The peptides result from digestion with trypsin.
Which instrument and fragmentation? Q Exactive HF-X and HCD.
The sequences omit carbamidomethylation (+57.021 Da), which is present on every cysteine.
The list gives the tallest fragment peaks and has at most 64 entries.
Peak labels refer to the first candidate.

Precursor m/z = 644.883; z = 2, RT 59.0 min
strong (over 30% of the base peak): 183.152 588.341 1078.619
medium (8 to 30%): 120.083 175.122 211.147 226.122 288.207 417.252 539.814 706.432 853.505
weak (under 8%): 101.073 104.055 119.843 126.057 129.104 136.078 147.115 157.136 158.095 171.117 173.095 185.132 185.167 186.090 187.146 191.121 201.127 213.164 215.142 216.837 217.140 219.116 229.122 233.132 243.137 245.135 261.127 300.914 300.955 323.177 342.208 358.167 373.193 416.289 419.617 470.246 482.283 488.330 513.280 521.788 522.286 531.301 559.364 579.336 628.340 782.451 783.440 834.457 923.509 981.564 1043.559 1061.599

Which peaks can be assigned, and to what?
mz,ion
175.122,y(1)
488.330,y(4)
559.364,y(5)
706.432,y(6)
853.505,y(7)
981.564,y(8)
1078.619,y(9)
539.814,y(9) 2+
588.341,y(10) 2+
211.147,b(2)
158.095,y(1)-NH3
482.283,y(8)-H2O 2+
1061.599,y(9)-NH3
531.301,y(9)-NH3 2+
579.336,y(10)-H2O 2+
183.152,a(2)
173.095,internal-AT
185.167,internal-LV-CO
187.146,internal-TL-CO
191.121,internal-FA-CO
213.164,internal-LV
215.142,internal-TL
219.116,internal-FA
226.122,internal-PQ
323.177,internal-PPQ
373.193,internal-PQF
470.246,internal-PPQF
101.073,imm Q
120.083,imm F

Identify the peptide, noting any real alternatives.
LPPQFFATLVR [99%]

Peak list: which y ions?
y1, y4, y5, y6, y7, y8, y9 and y10.

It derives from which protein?
Pyridoxal phosphate-dependent aminotransferase (CNY62_01705, A0A1D2LZ97, Brochothrix thermosphacta), residues 10 to 20 (other genes whose proteins hold it: 1).

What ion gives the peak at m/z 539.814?
The ion observed at m/z 539.814 is y(9) 2+. It represents the last 9 residues (PQFFATLVR), charge 2+.

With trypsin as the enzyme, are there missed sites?
Zero.